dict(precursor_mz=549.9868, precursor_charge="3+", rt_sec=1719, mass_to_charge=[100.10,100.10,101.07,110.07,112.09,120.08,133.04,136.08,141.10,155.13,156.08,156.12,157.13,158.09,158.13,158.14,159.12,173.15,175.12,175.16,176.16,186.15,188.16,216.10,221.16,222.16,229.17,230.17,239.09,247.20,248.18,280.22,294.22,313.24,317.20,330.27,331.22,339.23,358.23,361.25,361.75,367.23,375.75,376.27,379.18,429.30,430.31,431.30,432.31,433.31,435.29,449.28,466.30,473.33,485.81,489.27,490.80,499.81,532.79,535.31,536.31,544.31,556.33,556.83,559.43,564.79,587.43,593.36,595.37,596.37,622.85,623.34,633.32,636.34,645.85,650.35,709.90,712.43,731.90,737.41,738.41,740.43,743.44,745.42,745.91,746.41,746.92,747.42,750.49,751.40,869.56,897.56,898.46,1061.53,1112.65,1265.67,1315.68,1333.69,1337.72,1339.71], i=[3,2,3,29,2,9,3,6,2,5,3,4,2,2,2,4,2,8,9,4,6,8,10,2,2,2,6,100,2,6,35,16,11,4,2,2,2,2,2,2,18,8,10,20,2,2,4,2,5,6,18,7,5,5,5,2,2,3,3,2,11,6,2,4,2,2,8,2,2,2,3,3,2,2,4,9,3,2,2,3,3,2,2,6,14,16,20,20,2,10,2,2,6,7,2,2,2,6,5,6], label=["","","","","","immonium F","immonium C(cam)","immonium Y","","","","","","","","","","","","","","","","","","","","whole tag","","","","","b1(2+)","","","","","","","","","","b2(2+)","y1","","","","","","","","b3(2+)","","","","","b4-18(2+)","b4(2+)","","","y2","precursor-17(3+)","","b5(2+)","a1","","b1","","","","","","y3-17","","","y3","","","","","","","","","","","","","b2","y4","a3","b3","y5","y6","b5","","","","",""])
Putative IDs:
1. (+229.16)-K(+229.16)YFTNC(+57.02)K(+229.16)	very high, 99%
PTMs: a TMT 6/10/11-plex tag on the N-terminus, a TMT 6/10/11-plex tag on K1, carbamidomethylation on C6 and a TMT 6/10/11-plex tag on K7
Elemental formula: C67[13C]12H125N14[15N]3O18S
Precursor mass error: -2.3 ppm
Intensity explained: 37%
Cleavages seen: 6 of 6
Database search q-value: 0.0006
Measured neutral mass: 1646.939 Da

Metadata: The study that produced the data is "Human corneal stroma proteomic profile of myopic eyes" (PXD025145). Species of origin: Homo sapiens. Sample conditions: run type: fraction series; material: corneal stroma tissue (surgical lenticule); clinical group: myopia; tmt channels: low myopia (3 pools) and high myopia (3 pools); fraction: fraction 14. Proteins were cut into peptides with trypsin. How were the spectra acquired? On Q Exactive, using HCD.